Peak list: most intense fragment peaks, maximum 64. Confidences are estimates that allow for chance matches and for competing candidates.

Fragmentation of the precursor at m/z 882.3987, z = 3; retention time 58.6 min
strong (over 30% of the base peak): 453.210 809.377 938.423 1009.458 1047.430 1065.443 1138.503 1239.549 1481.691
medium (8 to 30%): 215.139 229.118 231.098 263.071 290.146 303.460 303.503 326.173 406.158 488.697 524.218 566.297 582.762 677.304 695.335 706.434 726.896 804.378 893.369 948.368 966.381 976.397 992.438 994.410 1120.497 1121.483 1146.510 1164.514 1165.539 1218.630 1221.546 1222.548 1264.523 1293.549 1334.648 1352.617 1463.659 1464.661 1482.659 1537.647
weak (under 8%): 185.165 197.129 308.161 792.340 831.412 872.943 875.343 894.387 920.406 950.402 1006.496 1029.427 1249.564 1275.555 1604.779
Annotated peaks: y2 +DR (290.146), y3 +Y (453.210), y4 +L (566.297), y5 +E (695.335), y6 +N (809.377), y7 +E (938.423), y8 +A (1009.458), y9 +E (1138.503), y10 +T (1239.549), y11 +L (1352.617), y12 +E (1481.691), b8 (893.369), b9 +T (994.410), b10 +A (1065.443), b11 +V (1164.514), b12 +E (1293.549), y6-NH3 (792.340), y7-H2O (920.406), y8-NH3 (992.438), y9-H2O (1120.497), y9-NH3 (1121.483), y10-H2O (1221.546), y11-H2O (1334.648), y12-H2O (1463.659), y12-NH3 (1464.661), b8-H2O (875.343), b9-H2O (976.397), b10-H2O (1047.430), b11-H2O (1146.510), b12-H2O (1275.555), internal LT-H2O (197.129), internal LT (215.139), internal VE (229.118), internal ET (231.098), internal DM(ox) (263.071), y10-H2O iso1 (1222.548)
Leading candidate: VVDM(ox)DTSETAVELTEAENELYDR - very high, 99%
Monoisotopic mass: 2644.1698 Da; Intensity explained: 74%; Bond coverage: 14 of 22; Observed mass: 2644.174 Da; Order not fixed by the main ion series: V1-E8, D22-R23

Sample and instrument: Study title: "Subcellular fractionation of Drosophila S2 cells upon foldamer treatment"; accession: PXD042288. This one is from Drosophila melanogaster. The sample: material: cultured cells; medium: Schneider's Drosophila medium; time: 48 h. The proteins had been digested by trypsin. Fragment spectra were generated by HCD and measured on Q Exactive HF.